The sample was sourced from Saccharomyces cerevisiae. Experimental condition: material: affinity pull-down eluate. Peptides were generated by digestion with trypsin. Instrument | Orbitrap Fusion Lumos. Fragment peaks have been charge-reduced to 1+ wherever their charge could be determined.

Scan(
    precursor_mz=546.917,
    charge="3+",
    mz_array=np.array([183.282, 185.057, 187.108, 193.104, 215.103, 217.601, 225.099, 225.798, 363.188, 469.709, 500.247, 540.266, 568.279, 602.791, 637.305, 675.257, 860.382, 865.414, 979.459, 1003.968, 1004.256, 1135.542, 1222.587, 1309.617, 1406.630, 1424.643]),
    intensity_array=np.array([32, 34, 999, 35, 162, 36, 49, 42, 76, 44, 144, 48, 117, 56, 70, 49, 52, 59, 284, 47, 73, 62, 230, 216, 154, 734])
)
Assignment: DVDSSGVNDLHHSEK [confident, 99%]
Mods: none
Formula: C66H103N21O28
Calculated monoisotopic mass: 1637.7281 Da
Explained intensity: 87%
Backbone bonds with an ion: 9 of 14
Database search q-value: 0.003
From protein: 26S proteasome regulatory subunit RPN3 (RPN3, P40016)
Measured neutral mass: 1637.729 Da
Specificity: one end was not made by the enzyme
Order not shown by the fragments: D1-V2, G6-V7, D9-L10, S13-K15
Fragment matches: 363.188 (y3), 500.247 (y4), 637.305 (y5), 865.414 (y7), 979.459 (y8), 1135.542 (y10), 568.279 (y10++), 1222.587 (y11), 1309.617 (y12), 1424.643 (y13), 215.103 (b2), 602.791 (y11-H2O++), 1406.630 (y13-H2O), 187.108 (a2), 225.099 (internal HS)